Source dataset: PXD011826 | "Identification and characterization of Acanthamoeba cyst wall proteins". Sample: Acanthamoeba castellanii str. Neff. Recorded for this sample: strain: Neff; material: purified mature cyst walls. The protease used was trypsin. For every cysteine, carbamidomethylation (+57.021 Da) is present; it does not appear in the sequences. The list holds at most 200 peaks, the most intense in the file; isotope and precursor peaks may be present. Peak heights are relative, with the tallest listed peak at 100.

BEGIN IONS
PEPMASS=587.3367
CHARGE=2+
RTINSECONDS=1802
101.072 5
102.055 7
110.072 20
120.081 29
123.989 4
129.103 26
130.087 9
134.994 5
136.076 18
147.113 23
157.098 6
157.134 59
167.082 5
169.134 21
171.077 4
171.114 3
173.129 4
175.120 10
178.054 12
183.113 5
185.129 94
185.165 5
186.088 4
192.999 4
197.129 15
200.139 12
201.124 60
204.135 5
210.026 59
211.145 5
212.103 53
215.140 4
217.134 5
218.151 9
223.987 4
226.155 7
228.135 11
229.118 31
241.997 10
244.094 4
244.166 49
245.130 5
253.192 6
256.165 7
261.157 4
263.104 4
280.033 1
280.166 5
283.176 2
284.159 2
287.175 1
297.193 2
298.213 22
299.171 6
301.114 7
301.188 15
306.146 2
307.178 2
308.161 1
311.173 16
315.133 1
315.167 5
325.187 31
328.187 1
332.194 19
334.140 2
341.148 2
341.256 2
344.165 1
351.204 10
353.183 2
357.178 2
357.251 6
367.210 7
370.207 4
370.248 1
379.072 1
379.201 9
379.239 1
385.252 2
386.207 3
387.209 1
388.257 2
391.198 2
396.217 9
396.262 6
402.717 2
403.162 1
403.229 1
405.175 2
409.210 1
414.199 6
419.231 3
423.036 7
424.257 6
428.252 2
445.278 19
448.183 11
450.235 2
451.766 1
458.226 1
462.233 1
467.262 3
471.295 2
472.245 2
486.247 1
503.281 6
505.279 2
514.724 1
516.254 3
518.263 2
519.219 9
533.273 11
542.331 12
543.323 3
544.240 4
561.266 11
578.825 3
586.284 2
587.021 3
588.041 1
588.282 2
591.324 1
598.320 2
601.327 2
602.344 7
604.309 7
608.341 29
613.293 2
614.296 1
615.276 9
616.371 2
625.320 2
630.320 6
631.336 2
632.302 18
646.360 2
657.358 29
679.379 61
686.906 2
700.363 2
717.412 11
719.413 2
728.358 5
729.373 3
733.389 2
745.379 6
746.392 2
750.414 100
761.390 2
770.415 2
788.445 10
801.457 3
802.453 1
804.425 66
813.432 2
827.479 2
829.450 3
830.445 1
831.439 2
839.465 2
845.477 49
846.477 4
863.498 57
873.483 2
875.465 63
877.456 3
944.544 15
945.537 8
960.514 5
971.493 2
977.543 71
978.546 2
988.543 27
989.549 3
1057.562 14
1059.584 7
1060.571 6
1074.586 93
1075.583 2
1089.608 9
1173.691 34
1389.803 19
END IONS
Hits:
  VPNLAAYLNAK (prob. 0.99)
Modified residues: none
Monoisotopic mass: 1172.6554 Da
Matched intensity: 38%
Bonds covered: 10 of 10
From protein: Large ribosomal subunit protein eL6 (ACA1_369520, L8GY75)
Organism: Acanthamoeba castellanii
Peak identities: y7 = 750.414; y10 = 1074.586; y9 = 977.543; y6 = 679.379; y2-17 = 201.124; y8 = 863.498; int PNL = 325.187; y5 = 608.341; y1-18 = 129.103; y1 = 147.113; a2 = 169.134; y3 = 332.194; y4 = 445.278; imm(Y) = 136.076; b3 = 311.173; b2 = 197.129; y10-17 = 1057.562; y2-18 = 200.139; y1-17 = 130.087; y2 = 218.151; int LAA = 256.165; int NLA = 299.171; b4 = 424.257; a4 = 396.262; y9-17 = 960.514; y3-17 = 315.167; int NLAA = 370.207; int PNLAA = 467.262; precursor-17^2+ = 578.825; int LAAY = 419.231; int AAY = 306.146; y10 isotope = 1075.583; y9 isotope = 978.546; y4-17 = 428.252; y7-17 = 733.389; a3 = 283.176; int YLN = 391.198; int AYLN = 462.233
Apparently also in the isolation window: DIVGATLDQIK/2 at m/z 586.83, with b2 = 229.118; b3 = 328.187; y3 = 388.257; y4 = 503.281; y5 = 616.371; y6 = 717.412; y8 = 845.477; y9 = 944.544